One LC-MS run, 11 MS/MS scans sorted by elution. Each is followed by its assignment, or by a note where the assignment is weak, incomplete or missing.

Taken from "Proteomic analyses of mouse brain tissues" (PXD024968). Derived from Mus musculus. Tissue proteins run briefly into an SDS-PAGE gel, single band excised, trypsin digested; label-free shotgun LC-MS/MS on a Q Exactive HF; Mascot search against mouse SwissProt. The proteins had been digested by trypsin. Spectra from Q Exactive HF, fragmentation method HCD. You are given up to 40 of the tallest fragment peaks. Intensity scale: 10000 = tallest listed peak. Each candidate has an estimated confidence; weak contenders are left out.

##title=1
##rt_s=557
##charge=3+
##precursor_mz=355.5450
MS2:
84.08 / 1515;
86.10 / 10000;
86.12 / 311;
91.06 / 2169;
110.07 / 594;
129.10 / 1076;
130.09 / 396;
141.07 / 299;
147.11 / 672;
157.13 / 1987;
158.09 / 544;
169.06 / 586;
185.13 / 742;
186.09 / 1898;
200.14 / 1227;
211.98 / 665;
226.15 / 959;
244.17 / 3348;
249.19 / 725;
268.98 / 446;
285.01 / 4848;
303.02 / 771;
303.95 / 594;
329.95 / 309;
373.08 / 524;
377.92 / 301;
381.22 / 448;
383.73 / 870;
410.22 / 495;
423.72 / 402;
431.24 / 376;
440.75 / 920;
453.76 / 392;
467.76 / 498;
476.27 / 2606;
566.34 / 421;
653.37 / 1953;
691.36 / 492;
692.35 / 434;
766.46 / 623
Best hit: LANLSK[Carbamidomethyl]HPK - 0.65 / LANLSKH[Carbamidomethyl]PK - 0.10
Same sequence; the site is what is uncertain.
Precursor neutral mass: 1063.613 Da
Fragment assignments, taking the likeliest candidate: {"K-NH3 immonium": 84.08, "L/I immonium": 86.10, "H immonium": 110.07, "y1-H2O": 129.10, "y1-NH3": 130.09, "y1": 147.11, "a2": 157.13, "internal-AN-CO": 158.09, "b2": 185.13, "internal-AN": 186.09, "y2-H2O": 226.15, "y2": 244.17, "y3": 381.22, "y6 2+": 383.73, "internal-SK[Carbamidomethyl]H": 410.22, "y7 2+": 440.75, "y8-NH3 2+": 467.76, "y8 2+": 476.27, "y4": 566.34, "y5": 653.37, "y6": 766.46}

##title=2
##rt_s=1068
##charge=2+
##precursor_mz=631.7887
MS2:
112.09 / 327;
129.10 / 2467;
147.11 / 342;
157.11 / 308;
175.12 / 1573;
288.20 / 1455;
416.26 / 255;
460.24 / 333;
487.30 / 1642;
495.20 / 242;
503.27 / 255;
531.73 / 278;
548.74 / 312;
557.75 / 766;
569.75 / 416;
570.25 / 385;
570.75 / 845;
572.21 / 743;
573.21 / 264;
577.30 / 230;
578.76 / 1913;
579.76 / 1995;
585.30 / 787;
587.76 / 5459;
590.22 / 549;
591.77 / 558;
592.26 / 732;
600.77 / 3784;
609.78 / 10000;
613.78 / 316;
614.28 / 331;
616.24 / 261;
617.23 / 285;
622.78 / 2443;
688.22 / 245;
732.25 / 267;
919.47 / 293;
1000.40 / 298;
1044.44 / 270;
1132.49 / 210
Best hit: TKYETDAIQR with a calcium ion in place of two protons (+37.947 Da); the site is not settled - 0.35
Precursor neutral mass: 1261.563 Da
Fragment assignments: {"R-NH3 immonium": 112.09, "y1-H2O": 157.11, "y1": 175.12, "y3": 416.26, "y4": 487.30, "precursor-H2O 2+": 622.78}

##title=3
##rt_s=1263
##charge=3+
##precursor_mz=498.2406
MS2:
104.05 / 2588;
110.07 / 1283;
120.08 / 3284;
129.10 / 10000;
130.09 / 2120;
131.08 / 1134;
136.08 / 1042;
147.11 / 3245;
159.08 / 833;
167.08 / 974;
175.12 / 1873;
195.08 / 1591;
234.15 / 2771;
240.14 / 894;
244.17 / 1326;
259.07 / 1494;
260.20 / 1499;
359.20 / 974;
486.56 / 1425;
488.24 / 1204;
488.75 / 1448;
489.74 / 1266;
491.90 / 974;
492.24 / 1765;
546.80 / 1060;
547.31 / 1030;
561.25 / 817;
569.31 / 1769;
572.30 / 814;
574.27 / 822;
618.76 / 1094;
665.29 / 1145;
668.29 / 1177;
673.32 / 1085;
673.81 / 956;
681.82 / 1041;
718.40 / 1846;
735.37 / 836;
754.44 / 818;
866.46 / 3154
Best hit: KKEFEMSNLQSK + an aluminium ion in place of three protons (+23.958 Da) (site open) - 0.35
Precursor neutral mass: 1491.700 Da
Fragment assignments: {"M immonium": 104.05, "F immonium": 120.08, "b2 2+": 129.10, "y1-NH3": 130.09, "y1": 147.11, "y2": 234.15, "precursor-H2O 3+": 492.24, "y5-NH3": 572.30, "y10 2+": 618.76, "b11-NH3 2+": 665.29, "b5-H2O": 668.29, "b11 2+": 673.81}

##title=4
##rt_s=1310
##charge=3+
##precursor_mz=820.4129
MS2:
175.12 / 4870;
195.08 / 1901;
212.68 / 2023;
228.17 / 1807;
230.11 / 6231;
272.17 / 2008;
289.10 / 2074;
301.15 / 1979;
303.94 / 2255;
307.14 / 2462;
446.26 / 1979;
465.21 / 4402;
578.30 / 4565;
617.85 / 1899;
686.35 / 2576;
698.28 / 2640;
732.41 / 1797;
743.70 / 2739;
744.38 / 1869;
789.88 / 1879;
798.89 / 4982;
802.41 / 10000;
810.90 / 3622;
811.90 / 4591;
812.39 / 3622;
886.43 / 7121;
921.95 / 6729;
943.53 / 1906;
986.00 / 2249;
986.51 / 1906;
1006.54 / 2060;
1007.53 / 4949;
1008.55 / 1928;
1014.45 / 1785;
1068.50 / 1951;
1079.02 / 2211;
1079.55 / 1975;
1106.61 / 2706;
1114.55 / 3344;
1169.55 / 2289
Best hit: TQAGEKAPTDVVTQGSERPQSDR as its M+2 isotope - 0.90
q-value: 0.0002 | Precursor neutral mass: 2458.217 Da (M+2 peak)
Fragment assignments: {"y1": 175.12, "b2": 230.11, "b3": 301.15, "b7": 686.35, "y16 2+": 886.43, "y17 2+": 921.95, "y18 2+": 986.00, "y9-NH3": 1014.45, "y21 2+": 1114.55}

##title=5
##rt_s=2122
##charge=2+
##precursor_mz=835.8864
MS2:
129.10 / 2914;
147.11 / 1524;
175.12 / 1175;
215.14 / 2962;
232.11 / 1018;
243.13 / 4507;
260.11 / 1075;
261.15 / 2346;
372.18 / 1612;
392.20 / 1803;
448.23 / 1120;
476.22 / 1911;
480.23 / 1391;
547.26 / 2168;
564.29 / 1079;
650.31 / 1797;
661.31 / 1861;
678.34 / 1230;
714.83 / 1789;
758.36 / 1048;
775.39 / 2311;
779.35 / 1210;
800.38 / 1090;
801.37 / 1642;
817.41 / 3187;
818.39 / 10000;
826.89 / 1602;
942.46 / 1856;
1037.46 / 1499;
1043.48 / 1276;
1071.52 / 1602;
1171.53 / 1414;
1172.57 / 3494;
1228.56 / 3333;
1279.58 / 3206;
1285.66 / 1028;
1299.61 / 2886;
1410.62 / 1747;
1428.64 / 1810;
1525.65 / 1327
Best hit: LEEAGGATSAQIEMNK plus a sodium ion in place of a proton (+21.982 Da), site not determined - 0.90
Precursor neutral mass: 1669.758 Da
Fragment assignments: {"y1-H2O": 129.10, "y1": 147.11, "a2": 215.14, "b2": 243.13, "y2": 261.15, "b3": 372.18, "y3": 392.20, "y13 2+": 650.31, "y14 2+": 714.83, "y15 2+": 779.35, "precursor-H2O 2+": 826.89, "y9": 1043.48, "y11": 1171.53, "y12": 1228.56, "b13": 1279.58, "y13": 1299.61, "b14": 1410.62, "y14": 1428.64}

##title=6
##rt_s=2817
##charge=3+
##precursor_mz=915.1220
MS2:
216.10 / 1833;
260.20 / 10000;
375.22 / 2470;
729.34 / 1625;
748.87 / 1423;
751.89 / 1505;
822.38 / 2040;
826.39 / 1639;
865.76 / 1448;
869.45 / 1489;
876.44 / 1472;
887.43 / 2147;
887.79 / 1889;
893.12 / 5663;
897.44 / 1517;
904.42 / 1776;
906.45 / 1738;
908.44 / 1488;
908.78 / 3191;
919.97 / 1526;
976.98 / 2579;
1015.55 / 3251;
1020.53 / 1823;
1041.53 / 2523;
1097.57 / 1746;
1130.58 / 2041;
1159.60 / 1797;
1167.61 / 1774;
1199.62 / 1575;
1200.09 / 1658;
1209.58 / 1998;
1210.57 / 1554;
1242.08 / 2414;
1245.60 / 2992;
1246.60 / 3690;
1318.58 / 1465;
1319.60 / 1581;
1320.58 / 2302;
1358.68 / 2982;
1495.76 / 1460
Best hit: NTQGM[Oxidation]LKDTQLHLDDALRGQDDLK as its M+2 isotope - 0.75 / NTQGM[Oxidation]LKDTQ[Deamidated]LHLDDALRGQDDLK as its M+1 isotope - 0.20
Deamidation and a 13C precursor both add about 1 Da.
Precursor neutral mass: 2742.344 Da (M+2 peak)
Fragment assignments, taking the likeliest candidate: {"b2": 216.10, "y2": 260.20, "y3": 375.22, "b13 2+": 748.87, "y23 3+": 876.44, "precursor-CH4SO 3+": 893.12, "b8": 904.42, "precursor-H2O 3+": 908.44, "precursor-NH3 3+": 908.78, "y17 2+": 976.98, "y9": 1015.55, "y19 2+": 1097.57, "y10": 1130.58, "y21-CH4SO 2+": 1167.61, "y21 2+": 1199.62, "y11": 1245.60, "b11": 1246.60, "y12": 1358.68, "y13": 1495.76}

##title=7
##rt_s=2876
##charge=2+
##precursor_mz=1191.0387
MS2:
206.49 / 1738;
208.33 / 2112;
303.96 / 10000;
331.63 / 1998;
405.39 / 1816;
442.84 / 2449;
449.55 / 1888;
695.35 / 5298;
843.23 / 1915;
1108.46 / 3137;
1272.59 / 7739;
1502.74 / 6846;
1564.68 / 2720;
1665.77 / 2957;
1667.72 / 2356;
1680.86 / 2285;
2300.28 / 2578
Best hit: AFPDHFTYEPHEVDATQGYR as its M+1 isotope - 0.60
Precursor neutral mass: 2380.063 Da (M+1 peak)
Fragment assignments: {"y6": 695.35, "b9": 1108.46, "y11": 1272.59, "y13": 1564.68, "y14": 1665.77, "b14-H2O": 1667.72}

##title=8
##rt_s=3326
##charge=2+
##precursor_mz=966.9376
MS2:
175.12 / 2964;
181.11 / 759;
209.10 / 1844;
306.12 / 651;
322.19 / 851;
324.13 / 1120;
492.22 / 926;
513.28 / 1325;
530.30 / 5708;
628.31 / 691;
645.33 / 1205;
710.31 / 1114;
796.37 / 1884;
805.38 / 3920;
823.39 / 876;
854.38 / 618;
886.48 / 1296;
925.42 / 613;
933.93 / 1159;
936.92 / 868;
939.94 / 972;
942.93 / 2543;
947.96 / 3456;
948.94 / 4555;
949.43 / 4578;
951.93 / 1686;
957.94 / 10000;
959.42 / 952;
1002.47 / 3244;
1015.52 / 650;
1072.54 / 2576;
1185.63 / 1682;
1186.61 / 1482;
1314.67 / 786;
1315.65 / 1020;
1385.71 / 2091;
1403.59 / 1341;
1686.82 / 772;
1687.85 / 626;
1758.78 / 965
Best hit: unassigned
Precursor neutral mass: 1931.861 Da

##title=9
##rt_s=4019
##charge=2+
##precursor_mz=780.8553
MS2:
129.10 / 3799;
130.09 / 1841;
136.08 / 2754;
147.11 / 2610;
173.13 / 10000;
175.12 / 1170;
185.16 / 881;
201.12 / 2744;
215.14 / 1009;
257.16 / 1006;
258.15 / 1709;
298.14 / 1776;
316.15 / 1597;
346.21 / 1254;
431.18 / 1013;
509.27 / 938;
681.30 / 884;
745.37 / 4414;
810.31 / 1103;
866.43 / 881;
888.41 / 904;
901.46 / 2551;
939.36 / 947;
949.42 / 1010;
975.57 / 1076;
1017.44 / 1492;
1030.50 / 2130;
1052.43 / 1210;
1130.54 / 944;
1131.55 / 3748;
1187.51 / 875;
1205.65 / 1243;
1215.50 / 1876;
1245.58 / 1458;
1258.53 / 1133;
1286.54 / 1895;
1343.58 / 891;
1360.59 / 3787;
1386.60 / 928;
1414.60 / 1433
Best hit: SIDDLEDELYAQK plus a sodium ion in place of a proton (+21.982 Da), site not determined - 0.90
Precursor neutral mass: 1559.696 Da
Fragment assignments: {"y1-H2O": 129.10, "y1-NH3": 130.09, "Y immonium": 136.08, "y1": 147.11, "a2": 173.13, "b2": 201.12, "y2-H2O": 257.16, "y2-NH3": 258.15, "b3-H2O": 298.14, "b3": 316.15, "y3": 346.21, "b4": 431.18, "y4": 509.27, "b7": 810.31, "y7": 888.41, "b8": 939.36, "y8": 1017.44, "b9": 1052.43, "y9": 1130.54, "a10": 1187.51, "b10": 1215.50, "y10": 1245.58, "b11": 1286.54, "y11-NH3": 1343.58, "y11": 1360.59, "a12": 1386.60, "b12": 1414.60}

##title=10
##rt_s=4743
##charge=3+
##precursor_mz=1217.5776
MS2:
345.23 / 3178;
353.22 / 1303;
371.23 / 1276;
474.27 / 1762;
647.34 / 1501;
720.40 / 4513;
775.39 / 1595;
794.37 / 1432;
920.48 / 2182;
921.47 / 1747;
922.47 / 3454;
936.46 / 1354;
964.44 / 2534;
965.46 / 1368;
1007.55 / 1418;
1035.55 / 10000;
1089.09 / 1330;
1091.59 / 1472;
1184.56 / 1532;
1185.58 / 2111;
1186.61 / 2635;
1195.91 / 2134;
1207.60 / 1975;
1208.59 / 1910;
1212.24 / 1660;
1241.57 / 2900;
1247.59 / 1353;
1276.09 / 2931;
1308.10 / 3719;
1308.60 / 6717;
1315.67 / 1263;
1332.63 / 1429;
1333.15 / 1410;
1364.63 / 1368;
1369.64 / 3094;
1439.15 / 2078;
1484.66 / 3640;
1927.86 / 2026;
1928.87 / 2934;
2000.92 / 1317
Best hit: KIEFEQFLPM[Oxidation]MQAISNNKDQGGYEDFVEGLR as its M+1 isotope - 0.80
Precursor neutral mass: 3649.711 Da (M+1 peak)
Fragment assignments: {"y3": 345.23, "b3-H2O": 353.22, "b3": 371.23, "y4": 474.27, "b5": 647.34, "y6": 720.40, "b6": 775.39, "b7": 922.47, "y17 2+": 964.44, "a8": 1007.55, "b8": 1035.55, "y10": 1184.56, "precursor-CH4SO 3+": 1195.91, "y11": 1241.57, "y23-CH4SO 2+": 1276.09, "y23 2+": 1308.10, "y23 2+ M+1": 1308.60, "y24-CH4SO 2+": 1332.63, "y24 2+": 1364.63, "y12": 1369.64, "y13": 1484.66, "y17": 1927.86, "y17 M+1": 1928.87}

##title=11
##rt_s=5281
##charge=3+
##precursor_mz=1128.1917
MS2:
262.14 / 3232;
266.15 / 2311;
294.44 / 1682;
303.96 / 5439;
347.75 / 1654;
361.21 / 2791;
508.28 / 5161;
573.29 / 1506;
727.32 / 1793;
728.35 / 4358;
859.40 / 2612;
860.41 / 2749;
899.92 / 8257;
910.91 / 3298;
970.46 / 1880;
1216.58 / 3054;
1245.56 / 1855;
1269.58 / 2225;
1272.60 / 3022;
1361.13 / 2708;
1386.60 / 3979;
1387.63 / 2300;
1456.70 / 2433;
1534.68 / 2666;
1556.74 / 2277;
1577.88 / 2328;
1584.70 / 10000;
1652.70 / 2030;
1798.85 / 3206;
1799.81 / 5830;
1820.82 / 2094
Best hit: VADTSSTTIELEWEPPAFNGGGEIMGYFVDK and a sodium ion in place of a proton (+21.982 Da), position not fixed by the fragments - 0.40
Precursor neutral mass: 3381.553 Da
Fragment assignments: {"y2": 262.14, "y3": 361.21, "y4": 508.28, "y6": 728.35, "y7": 859.40, "y7 M+1": 860.41, "y17 2+": 899.92, "y22-NH3 2+": 1245.56, "b12": 1269.58, "y12": 1272.60, "y24 2+": 1361.13, "b14": 1584.70, "y17": 1798.85}